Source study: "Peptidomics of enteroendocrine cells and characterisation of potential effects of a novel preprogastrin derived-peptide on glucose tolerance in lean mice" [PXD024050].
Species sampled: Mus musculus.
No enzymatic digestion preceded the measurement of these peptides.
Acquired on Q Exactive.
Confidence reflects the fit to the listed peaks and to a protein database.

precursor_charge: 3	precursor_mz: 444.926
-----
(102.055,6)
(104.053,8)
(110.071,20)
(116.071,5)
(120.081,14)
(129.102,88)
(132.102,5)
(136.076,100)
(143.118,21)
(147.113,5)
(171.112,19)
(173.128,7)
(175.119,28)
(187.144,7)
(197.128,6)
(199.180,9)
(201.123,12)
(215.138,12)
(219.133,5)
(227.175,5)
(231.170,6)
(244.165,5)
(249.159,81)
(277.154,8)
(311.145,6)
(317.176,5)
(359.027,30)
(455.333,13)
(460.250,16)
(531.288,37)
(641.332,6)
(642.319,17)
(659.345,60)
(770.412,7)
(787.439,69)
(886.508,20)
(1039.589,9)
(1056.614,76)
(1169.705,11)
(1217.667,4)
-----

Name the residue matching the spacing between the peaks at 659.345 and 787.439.
The gap is 128.094, which matches lysine (K), residue mass 128.095.

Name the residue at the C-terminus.
Arginine [R].

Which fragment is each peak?
y1 +R = 175.119 | y4 +GLD = 460.250 | y5 +A = 531.288 | y6 +Q = 659.345 | y7 +K = 787.439 | y8 +V = 886.508 | y10 +GI = 1056.614 | y11 +I = 1169.705 | b2 +YI = 277.154 | y6-H2O = 641.332 | y6-NH3 = 642.319 | y7-NH3 = 770.412 | y10-NH3 = 1039.589 | a2 = 249.159 | internal IG-CO = 143.118 | internal IG = 171.112 | immonium Y = 136.076

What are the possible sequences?
1. YIGIVKQAGLDR (prob. 99%)